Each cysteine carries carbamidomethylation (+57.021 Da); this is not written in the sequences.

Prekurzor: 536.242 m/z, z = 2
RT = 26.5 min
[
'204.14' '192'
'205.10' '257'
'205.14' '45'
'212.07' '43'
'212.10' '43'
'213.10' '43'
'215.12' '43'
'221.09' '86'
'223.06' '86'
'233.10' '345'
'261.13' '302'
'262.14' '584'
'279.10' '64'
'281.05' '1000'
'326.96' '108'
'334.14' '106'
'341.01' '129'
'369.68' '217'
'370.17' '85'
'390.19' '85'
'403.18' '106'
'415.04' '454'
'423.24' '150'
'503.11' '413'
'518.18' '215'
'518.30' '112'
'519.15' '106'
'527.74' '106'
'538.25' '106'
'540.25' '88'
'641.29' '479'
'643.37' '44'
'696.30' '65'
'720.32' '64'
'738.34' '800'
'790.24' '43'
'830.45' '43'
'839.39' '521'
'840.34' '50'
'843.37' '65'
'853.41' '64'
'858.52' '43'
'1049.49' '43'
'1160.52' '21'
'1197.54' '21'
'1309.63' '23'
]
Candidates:
1. TMTPTYDSR [high, 98%]
Elemental formula: C44H70N12O17S | Monoisotopic mass: 1070.4703 Da | Matched intensity: 37% | Bond coverage: 4 of 8
Peak identities: 205.10 is a2; 233.10 is b2; 334.14 is b3; 369.68 is y6++; 527.74 is precursor-NH3++; 540.25 is y4; 641.29 is y5; 720.32 is y6-H2O; 738.34 is y6; 839.39 is y7

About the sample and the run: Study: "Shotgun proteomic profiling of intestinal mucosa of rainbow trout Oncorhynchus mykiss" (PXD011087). The origin of the sample is Oncorhynchus mykiss. enzyme=trypsin. Instrument = TripleTOF 5600.